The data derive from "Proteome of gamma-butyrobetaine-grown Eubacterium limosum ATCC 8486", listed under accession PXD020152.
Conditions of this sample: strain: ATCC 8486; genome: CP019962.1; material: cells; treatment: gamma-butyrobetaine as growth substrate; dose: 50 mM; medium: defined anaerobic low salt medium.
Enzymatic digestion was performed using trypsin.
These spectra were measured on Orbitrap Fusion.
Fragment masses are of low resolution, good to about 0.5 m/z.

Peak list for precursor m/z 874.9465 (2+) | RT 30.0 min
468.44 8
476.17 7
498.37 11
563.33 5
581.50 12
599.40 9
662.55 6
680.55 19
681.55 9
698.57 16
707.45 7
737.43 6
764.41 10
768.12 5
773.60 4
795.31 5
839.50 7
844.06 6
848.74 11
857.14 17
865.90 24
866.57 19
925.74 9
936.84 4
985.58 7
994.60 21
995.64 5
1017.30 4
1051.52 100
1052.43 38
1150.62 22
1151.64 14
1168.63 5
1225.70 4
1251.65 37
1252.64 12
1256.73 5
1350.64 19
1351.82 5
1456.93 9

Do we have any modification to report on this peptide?
Modifications to report: none.

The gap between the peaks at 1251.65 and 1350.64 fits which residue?
Spacing 98.99 -> valine (V), residue mass 99.07.

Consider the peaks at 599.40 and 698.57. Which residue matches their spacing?
The spacing comes out at 99.17. That corresponds to valine (V), residue mass 99.07.

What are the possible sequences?
LTAIVTVGDDGGSSGMLR
Estimated confidence: very high

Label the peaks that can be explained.
498.37 b5, 563.33 y5, 581.50 b6-H2O, 599.40 b6, 680.55 b7-H2O, 681.55 b7-H2O iso1, 698.57 b7, 707.45 y7, 737.43 b8-H2O, 764.41 y8, 768.12 y16^2, 865.90 precursor-H2O^2, 985.58 b10, 994.60 y10, 995.64 y10 iso1, 1051.52 y11, 1052.43 y11 iso1, 1150.62 y12, 1151.64 y12 iso1, 1168.63 b13-H2O, 1251.65 y13, 1252.64 y13 iso1, 1350.64 y14, 1351.82 y14 iso1

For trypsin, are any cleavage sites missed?
None were missed.

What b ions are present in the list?
b5, b6, b7 and b10.

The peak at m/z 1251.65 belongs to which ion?
m/z 1251.65 represents y13, namely the last 13 residues (TVGDDGGSSGMLR), charge 1+.

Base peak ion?
That peak, m/z 1051.52, is y11: the last 11 residues (GDDGGSSGMLR), charge 1+.